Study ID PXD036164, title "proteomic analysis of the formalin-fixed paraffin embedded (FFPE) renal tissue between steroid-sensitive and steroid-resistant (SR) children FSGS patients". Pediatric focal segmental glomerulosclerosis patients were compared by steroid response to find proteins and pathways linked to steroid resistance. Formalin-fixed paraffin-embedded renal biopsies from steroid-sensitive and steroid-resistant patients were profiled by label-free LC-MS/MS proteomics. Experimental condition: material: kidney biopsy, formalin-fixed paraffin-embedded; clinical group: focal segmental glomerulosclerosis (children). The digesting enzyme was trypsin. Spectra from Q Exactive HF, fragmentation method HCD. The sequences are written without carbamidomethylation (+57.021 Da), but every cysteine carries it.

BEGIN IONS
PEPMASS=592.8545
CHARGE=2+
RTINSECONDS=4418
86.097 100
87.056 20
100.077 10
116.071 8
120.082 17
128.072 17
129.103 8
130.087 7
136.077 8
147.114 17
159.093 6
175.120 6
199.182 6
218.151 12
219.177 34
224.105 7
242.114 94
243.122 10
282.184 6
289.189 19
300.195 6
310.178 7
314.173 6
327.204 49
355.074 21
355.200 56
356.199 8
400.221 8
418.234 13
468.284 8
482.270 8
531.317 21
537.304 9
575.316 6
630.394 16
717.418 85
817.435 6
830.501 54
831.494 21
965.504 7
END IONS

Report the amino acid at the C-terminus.
Lysine (K)

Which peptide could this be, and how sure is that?
(+27.99)-VNLLSVLEAAK
Confidence: highly likely, 90%

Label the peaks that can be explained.
L/I immonium	86.097
N immonium	87.056
a1	100.077
b1	128.072
y1-H2O	129.103
y1-NH3	130.087
y1	147.114
y2	218.151
b2-H2O	224.105
b2	242.114
internal LSV-H2O	282.184
y3	289.189
internal LSV	300.195
internal LEA	314.173
a3	327.204
b3	355.200
y4-H2O	400.221
y4	418.234
b4	468.284
y5	531.317
b5-H2O	537.304
y7	717.418
y8	830.501

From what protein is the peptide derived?
Peroxiredoxin-like 2A (PRXL2A, Q9BRX8), residues 207 to 217.